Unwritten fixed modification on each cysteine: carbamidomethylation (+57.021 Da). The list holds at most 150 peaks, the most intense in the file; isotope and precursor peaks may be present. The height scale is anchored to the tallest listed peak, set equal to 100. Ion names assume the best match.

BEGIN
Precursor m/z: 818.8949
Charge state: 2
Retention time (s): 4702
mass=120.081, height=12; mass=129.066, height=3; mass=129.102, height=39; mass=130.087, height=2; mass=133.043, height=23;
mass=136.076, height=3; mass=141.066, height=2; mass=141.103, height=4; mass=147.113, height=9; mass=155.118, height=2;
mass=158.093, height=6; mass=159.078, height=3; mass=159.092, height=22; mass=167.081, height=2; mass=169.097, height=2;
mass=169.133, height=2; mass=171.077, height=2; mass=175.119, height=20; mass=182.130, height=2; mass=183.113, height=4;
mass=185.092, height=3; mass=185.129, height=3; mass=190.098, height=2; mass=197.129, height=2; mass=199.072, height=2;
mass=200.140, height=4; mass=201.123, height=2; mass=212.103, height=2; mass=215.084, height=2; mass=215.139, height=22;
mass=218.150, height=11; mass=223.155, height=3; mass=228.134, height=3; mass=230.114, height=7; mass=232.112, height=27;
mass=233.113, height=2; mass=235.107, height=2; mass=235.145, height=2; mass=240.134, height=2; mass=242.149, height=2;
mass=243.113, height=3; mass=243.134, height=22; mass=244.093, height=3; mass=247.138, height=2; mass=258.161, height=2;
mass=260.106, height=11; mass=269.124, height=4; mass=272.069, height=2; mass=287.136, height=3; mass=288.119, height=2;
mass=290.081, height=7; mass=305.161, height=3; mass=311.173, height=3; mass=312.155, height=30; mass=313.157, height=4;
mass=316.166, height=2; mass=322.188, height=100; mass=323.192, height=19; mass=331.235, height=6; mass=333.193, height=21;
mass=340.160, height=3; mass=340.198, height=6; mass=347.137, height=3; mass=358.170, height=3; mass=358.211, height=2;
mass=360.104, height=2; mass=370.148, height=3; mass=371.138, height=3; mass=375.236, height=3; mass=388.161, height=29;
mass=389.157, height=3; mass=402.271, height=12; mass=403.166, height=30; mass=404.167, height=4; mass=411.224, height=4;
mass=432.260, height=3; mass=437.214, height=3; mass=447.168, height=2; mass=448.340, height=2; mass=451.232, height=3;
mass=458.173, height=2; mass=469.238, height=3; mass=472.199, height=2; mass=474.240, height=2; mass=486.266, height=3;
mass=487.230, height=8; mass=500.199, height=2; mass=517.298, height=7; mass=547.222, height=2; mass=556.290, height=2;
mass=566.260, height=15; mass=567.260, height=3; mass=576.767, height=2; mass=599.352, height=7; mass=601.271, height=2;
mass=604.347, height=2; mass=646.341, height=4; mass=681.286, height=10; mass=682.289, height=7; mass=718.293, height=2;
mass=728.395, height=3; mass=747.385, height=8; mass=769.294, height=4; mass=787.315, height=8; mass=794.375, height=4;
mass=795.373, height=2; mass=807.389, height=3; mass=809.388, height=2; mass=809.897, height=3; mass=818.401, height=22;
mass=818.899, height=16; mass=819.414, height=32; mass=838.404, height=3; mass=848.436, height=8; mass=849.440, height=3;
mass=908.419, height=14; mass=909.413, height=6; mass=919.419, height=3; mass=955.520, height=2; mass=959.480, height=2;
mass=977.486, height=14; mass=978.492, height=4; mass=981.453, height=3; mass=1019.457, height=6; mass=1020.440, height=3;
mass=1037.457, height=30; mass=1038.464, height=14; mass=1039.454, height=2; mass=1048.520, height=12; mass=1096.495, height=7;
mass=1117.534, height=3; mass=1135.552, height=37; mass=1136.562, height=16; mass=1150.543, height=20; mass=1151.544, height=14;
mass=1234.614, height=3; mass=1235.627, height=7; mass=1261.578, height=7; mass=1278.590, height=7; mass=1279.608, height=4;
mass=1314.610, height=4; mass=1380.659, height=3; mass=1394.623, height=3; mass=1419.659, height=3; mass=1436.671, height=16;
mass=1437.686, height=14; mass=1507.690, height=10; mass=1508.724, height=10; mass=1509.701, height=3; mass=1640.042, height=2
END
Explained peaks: 120.08 (immonium F), 158.09 (y1-17), 175.12 (y1), 182.13 (b2-18), 183.11 (b2-17), 200.14 (b2), 212.10 (AGT-18 internal), 230.11 (AGT internal), 240.13 (b3-17), 269.12 (GTQ-18 internal), 287.14 (GTQ internal), 305.16 (y2-17), 322.19 (y2), 323.19 (y2 M+1), 340.20 (b4-18), 358.17 (AGTQ internal), 358.21 (b4), 360.10 (DED internal), 437.21 (y3), 469.24 (b5-17), 486.27 (b5), 566.26 (y4), 567.26 (y4 M+1), 599.35 (b6), 681.29 (y5), 682.29 (y5 M+1), 728.40 (b7), 794.38 (y6), 795.37 (y6 M+1), 809.39 (parent-18^2), 809.90 (parent-17^2), 818.40 (parent^2), 818.90 (parent^2 M+1), 908.42 (y7), 955.52 (b9), 1019.46 (y8-18), 1020.44 (y8-17), 1037.46 (y8), 1038.46 (y8 M+1), 1150.54 (y9), 1151.54 (y9 M+1), 1261.58 (y10-17), 1278.59 (y10), 1314.61 (b12), 1419.66 (y12-17), 1436.67 (y12), 1437.69 (y12 M+1), 1507.69 (y13)
Top candidate: KAGTQIENIDEDFR as its M+1 isotope
P(correct): 0.90
Also possible: nothing close
PTMs: none; Chemical formula: C69H110N20O26; Calculated monoisotopic mass: 1634.7900 Da; Share of listed intensity explained: 40%; Bonds covered: 12 of 13; Protein: Alpha-actinin-4 (ACTN4, O43707); Neutral mass: 1635.775 Da (M+1 peak)

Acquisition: Taxonomy: Homo sapiens. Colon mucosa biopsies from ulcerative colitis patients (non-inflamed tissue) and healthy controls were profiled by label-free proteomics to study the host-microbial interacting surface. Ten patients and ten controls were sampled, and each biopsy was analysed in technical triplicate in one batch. Sample conditions: material: colon mucosa biopsy (sigmoid); clinical group: ulcerative colitis (non-inflamed tissue); method: nanoLC C18, Q Exactive Plus, positive DDA, label-free. For digestion, trypsin was used. Ions fragmented via HCD.